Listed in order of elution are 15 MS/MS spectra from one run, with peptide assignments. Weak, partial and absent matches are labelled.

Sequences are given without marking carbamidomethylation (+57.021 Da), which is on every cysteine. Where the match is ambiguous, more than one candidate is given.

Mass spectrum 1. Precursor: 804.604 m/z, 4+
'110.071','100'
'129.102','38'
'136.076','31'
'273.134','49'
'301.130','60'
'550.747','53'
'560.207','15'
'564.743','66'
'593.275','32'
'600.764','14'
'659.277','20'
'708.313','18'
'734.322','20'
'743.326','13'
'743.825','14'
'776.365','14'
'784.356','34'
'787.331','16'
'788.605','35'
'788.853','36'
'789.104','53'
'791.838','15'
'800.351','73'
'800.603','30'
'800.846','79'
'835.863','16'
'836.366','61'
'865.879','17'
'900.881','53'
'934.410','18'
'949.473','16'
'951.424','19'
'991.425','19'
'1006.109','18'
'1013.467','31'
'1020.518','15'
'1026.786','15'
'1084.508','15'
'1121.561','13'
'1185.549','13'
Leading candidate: HYDSGVQFGHAGASANSETETAEYKN(+0.98)NAMK
Probability: 35%
Other contenders: HYDSGVQFGHAGASANSETETAEYKNN(+0.98)AMK 30%; HYDSGVQFGHAGASAN(+0.98)SETETAEYKNNAMK 15%
Peak annotations, assuming the first: [(110.071, "immonium H"), (129.102, "y1-H2O"), (136.076, "immonium Y"), (273.134, "a2"), (301.130, "b2"), (560.207, "b5"), (564.743, "b10(2+)"), (659.277, "b6"), (734.322, "b15-H2O(2+)"), (743.326, "b15(2+)"), (743.825, "b15(2+)+i"), (787.331, "b7"), (791.838, "b16-NH3(2+)"), (800.351, "b16(2+)"), (800.846, "b16(2+)+i"), (865.879, "y15(2+)"), (934.410, "b8"), (991.425, "b9"), (1026.786, "y29(3+)")]

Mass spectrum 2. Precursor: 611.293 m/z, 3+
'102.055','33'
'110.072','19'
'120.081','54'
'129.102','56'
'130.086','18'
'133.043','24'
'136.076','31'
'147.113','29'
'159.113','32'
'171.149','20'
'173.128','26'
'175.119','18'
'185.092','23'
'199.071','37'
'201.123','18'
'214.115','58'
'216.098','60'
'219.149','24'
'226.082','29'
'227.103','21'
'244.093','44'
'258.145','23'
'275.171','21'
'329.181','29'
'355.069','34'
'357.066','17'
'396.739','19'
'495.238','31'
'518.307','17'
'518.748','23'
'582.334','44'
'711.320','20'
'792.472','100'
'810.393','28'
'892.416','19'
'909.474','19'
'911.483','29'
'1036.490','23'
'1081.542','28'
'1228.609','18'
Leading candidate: none found

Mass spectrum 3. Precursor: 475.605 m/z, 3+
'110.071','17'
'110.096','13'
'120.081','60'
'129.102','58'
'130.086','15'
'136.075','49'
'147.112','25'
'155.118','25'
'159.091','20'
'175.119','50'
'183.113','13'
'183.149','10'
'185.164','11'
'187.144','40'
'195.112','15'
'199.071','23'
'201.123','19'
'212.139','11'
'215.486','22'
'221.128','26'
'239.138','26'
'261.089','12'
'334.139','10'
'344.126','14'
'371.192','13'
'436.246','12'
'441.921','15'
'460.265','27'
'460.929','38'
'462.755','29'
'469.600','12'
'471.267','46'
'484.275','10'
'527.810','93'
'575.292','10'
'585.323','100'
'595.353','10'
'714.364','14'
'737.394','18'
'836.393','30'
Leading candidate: (+26.02)-TKDIPIRDWVR
Probability: 85%
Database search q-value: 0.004; Residues whose order the peaks leave open: T1-K2, P5-R7, W9-V10
Peak annotations: [(159.091, "immonium W"), (175.119, "y1"), (239.138, "b2-NH3"), (371.192, "b3"), (460.265, "y3"), (462.755, "y7-NH3(2+)"), (469.600, "precursor-H2O(3+)"), (471.267, "y7(2+)"), (484.275, "b4"), (527.810, "y8(2+)"), (575.292, "y4"), (585.323, "y9(2+)"), (714.364, "y5-NH3")]

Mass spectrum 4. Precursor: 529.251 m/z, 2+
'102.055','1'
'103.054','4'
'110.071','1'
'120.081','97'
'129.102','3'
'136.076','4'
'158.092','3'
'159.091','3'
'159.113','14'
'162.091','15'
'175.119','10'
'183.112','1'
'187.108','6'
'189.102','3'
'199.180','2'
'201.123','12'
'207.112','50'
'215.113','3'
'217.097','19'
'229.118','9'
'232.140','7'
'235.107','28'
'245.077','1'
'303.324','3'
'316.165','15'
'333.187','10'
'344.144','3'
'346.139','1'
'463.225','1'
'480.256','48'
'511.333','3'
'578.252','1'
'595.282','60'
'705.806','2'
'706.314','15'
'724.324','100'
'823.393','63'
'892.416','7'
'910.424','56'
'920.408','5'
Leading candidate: no peptide assigned

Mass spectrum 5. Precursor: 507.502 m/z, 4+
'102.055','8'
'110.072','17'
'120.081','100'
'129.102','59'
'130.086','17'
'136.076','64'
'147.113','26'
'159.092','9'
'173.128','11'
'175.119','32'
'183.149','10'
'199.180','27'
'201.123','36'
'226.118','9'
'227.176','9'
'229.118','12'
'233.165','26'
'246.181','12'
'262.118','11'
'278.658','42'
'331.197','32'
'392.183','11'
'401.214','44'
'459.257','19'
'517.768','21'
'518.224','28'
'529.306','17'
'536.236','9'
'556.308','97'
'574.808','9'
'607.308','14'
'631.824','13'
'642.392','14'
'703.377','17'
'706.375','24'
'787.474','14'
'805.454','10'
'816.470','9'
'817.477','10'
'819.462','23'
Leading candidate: DKYDLDELNDYLKPER via the M+1 peak
Probability: 90%
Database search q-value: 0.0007; Residues whose order the peaks leave open: D1-L8, N9-D10, P14-E15
Peak annotations: [(102.055, "immonium E"), (136.076, "immonium Y"), (175.119, "y1"), (226.118, "b2-H2O"), (392.183, "YDL internal"), (401.214, "y3"), (517.768, "y8(2+)"), (529.306, "y4"), (642.392, "y5"), (805.454, "y6")]

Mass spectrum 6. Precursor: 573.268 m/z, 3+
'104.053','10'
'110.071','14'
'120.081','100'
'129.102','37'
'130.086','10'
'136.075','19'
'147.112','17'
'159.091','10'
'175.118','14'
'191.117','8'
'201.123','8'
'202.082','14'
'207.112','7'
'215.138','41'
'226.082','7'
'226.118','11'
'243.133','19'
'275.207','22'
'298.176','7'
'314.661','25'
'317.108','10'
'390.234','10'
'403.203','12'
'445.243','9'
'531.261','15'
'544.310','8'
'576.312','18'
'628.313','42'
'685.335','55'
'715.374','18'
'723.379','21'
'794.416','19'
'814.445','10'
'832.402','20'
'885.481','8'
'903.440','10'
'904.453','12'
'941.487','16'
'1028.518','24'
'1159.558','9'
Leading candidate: no peptide assigned

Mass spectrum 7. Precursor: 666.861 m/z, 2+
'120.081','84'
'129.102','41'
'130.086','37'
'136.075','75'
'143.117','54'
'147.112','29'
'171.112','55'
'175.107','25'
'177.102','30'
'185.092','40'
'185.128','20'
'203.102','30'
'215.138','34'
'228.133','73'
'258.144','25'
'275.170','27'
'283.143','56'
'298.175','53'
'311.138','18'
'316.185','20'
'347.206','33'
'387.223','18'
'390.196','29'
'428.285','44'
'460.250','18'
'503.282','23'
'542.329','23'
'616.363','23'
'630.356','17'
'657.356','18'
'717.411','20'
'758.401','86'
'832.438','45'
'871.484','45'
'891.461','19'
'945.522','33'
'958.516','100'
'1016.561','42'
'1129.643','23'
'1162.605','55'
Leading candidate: none found

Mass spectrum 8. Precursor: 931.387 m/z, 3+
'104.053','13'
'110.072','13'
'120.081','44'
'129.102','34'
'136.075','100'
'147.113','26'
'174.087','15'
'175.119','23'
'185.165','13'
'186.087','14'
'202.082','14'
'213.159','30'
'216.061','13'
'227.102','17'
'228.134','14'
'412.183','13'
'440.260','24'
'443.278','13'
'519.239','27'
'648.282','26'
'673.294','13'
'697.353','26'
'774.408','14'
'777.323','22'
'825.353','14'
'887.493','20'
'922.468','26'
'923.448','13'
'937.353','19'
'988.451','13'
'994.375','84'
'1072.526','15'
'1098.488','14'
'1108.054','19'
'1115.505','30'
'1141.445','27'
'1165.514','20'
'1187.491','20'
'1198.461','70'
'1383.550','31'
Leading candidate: none found

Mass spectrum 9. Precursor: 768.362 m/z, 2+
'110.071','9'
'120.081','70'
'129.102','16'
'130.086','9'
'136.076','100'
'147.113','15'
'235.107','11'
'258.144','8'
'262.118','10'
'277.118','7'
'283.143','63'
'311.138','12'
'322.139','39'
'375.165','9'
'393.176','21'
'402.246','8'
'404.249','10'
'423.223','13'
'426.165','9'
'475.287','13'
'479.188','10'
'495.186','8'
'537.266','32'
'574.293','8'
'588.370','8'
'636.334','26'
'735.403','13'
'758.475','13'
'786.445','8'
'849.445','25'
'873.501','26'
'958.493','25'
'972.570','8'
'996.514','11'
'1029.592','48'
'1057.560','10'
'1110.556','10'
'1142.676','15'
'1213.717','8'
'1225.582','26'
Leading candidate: unassigned

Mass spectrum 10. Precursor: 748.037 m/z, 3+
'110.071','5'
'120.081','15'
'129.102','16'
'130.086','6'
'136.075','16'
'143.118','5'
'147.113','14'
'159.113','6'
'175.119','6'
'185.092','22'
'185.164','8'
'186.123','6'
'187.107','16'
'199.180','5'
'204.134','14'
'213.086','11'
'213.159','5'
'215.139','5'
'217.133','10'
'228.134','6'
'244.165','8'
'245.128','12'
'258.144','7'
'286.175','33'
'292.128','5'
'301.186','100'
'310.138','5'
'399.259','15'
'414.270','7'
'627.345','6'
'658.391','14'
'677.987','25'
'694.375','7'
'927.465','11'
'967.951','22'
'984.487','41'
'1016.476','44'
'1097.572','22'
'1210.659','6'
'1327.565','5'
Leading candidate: unidentified

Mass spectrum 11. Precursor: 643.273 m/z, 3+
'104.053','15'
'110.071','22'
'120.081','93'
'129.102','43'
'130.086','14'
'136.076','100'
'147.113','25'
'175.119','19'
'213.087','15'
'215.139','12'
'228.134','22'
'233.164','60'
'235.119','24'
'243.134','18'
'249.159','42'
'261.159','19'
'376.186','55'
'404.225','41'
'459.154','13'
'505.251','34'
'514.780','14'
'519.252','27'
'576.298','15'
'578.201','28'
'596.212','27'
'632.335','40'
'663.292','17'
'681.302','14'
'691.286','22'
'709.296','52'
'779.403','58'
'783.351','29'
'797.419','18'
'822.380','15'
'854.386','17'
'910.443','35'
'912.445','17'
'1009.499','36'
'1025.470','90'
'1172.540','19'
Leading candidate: SENWFYDMASAEDYAK via the M+1 peak
Probability: 60%
Peak annotations: [(104.053, "immonium M"), (120.081, "immonium F"), (129.102, "y1-H2O"), (130.086, "y1-NH3"), (136.076, "immonium Y"), (147.113, "y1"), (783.351, "y7"), (854.386, "y8")]

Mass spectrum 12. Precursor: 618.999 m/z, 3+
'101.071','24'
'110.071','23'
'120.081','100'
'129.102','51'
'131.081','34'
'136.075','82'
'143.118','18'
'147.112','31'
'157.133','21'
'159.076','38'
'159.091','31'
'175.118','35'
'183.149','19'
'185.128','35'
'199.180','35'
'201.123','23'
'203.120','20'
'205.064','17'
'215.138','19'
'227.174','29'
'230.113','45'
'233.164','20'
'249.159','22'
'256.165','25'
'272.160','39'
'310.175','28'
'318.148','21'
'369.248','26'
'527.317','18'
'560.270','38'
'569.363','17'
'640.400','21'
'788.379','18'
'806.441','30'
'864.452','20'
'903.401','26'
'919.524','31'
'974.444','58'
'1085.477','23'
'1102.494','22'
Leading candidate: no reliable match

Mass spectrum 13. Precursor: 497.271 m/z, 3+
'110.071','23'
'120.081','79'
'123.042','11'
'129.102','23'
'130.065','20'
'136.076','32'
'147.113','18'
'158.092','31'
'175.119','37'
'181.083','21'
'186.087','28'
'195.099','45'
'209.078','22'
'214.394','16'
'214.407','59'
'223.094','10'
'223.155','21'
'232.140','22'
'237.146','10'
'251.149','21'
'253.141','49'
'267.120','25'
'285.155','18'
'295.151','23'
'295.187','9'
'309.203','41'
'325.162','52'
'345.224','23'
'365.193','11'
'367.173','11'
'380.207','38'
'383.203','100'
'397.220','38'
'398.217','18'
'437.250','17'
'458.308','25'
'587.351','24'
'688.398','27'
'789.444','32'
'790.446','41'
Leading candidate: NAVN(+0.98)WLTTELLGR via the M+2 peak
Probability: 80%
Other contenders: NAVNWLTTELLGR via the M+3 peak 10%
Peak annotations, assuming the first: [(158.092, "a2"), (175.119, "y1"), (186.087, "b2"), (232.140, "y2"), (285.155, "b3"), (345.224, "y3"), (458.308, "y4"), (587.351, "y5"), (688.398, "y6"), (789.444, "y7"), (790.446, "y7+i")]

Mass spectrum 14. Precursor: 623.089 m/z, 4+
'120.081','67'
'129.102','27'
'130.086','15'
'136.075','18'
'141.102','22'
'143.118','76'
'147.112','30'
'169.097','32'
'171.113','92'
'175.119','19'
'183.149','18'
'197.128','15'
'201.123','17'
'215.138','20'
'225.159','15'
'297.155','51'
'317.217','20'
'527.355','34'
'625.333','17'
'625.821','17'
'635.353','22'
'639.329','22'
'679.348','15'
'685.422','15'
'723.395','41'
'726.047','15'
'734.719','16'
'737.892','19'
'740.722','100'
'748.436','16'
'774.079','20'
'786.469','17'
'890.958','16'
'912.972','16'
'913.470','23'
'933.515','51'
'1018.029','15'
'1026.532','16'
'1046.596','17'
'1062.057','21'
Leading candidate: VAVPGQVTNFLIPVETTGTPIGLK with a calcium ion in place of two protons (+37.947 Da); the site is not settled
Probability: 40%
Peak annotations: [(120.081, "immonium F"), (129.102, "y1-H2O"), (130.086, "y1-NH3"), (143.118, "a2"), (147.112, "y1"), (171.113, "b2"), (317.217, "y3"), (527.355, "y5"), (625.821, "y12(2+)"), (685.422, "y7"), (786.469, "y8"), (1062.057, "y20(2+)")]

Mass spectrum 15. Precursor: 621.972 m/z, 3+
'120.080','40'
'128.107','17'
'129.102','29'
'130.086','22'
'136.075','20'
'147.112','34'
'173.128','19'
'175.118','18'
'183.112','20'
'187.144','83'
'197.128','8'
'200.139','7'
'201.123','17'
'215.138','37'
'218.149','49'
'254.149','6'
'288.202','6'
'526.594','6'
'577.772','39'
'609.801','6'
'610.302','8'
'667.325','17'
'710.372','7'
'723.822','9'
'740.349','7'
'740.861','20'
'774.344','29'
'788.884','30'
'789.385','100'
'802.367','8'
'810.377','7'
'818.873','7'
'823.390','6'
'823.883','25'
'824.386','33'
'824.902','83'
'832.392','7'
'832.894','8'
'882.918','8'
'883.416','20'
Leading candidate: VTALNLFLEDLYTDAK with a calcium ion in place of two protons (+37.947 Da) (unlocalised)
Probability: 40%
Peak annotations: [(120.080, "immonium F"), (129.102, "y1-H2O"), (130.086, "y1-NH3"), (136.075, "immonium Y"), (147.112, "y1"), (173.128, "a2"), (183.112, "b2-H2O"), (200.139, "y2-H2O"), (201.123, "b2"), (218.149, "y2"), (254.149, "b3-H2O"), (710.372, "y6"), (823.390, "y14-H2O(2+)"), (823.883, "y14-NH3(2+)"), (824.386, "y14-NH3(2+)+i"), (832.392, "y14(2+)"), (832.894, "y14(2+)+i"), (882.918, "y15(2+)")]

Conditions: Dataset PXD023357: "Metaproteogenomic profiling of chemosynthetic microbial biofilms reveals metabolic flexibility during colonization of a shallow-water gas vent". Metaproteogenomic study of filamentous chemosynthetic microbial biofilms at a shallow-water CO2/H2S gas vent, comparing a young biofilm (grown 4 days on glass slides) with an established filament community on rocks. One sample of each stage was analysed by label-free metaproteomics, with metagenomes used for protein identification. Sample conditions: organism: microbial mat metagenome (Epsilon- and Gammaproteobacteria); material: filamentous microbial biofilm; setting: shallow-water marine gas vent, about 3 m depth; extract: total protein, Laemmli buffer and urea, in-gel trypsin digest; method: label-free nanoLC-MS/MS, C18, Q Exactive HF, data-dependent acquisition. The digest was prepared with trypsin.